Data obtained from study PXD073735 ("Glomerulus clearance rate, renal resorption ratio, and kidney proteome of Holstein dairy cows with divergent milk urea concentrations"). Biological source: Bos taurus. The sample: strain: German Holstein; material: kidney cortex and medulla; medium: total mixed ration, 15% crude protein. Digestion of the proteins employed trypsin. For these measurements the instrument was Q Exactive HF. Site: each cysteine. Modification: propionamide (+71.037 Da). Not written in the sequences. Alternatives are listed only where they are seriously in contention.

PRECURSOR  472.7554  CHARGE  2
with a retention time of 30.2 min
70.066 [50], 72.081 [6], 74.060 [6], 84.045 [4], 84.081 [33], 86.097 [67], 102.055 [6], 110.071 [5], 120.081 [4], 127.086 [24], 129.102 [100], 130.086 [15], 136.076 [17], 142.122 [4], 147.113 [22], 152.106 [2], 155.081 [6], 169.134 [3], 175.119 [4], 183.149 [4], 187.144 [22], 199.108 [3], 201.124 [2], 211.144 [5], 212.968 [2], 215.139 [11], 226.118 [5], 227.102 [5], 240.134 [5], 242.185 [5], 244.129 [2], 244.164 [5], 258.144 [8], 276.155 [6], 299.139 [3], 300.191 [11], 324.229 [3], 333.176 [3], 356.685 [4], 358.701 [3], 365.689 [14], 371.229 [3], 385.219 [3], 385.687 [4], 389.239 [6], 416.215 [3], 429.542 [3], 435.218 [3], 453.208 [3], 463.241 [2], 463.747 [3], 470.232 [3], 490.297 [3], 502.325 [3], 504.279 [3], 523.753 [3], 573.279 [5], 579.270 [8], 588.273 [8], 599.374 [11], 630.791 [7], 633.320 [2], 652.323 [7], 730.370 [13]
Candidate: KLESDQPK
Confidence in the match: 0.80
Measured neutral mass: 943.496 Da
Marked peaks:
70.066 [50] = immonium P, 72.081 [6] = n/a, 74.060 [6] = n/a, 84.045 [4] = immonium E-H2O, 84.081 [33] = immonium K-NH3, 86.097 [67] = immonium L/I, 102.055 [6] = immonium E, 110.071 [5] = n/a, 120.081 [4] = n/a, 127.086 [24] = n/a, 129.102 [100] = y1-H2O, 130.086 [15] = y1-NH3, 136.076 [17] = n/a, 142.122 [4] = n/a, 147.113 [22] = y1, 152.106 [2] = n/a, 155.081 [6] = n/a, 169.134 [3] = n/a, 175.119 [4] = n/a, 183.149 [4] = n/a, 187.144 [22] = n/a, 199.108 [3] = n/a, 201.124 [2] = n/a, 211.144 [5] = n/a, 212.968 [2] = n/a, 215.139 [11] = n/a, 226.118 [5] = n/a, 227.102 [5] = n/a, 240.134 [5] = n/a, 242.185 [5] = b2, 244.129 [2] = y4 2+, 244.164 [5] = y2, 258.144 [8] = n/a, 276.155 [6] = n/a, 299.139 [3] = n/a, 300.191 [11] = n/a, 324.229 [3] = n/a, 333.176 [3] = n/a, 356.685 [4] = n/a, 358.701 [3] = n/a, 365.689 [14] = n/a, 371.229 [3] = b3, 385.219 [3] = n/a, 385.687 [4] = n/a, 389.239 [6] = n/a, 416.215 [3] = n/a, 429.542 [3] = n/a, 435.218 [3] = n/a, 453.208 [3] = n/a, 463.241 [2] = n/a, 463.747 [3] = parent-H2O 2+, 470.232 [3] = n/a, 490.297 [3] = n/a, 502.325 [3] = n/a, 504.279 [3] = n/a, 523.753 [3] = n/a, 573.279 [5] = b5, 579.270 [8] = n/a, 588.273 [8] = n/a, 599.374 [11] = n/a, 630.791 [7] = n/a, 633.320 [2] = n/a, 652.323 [7] = n/a, 730.370 [13] = n/a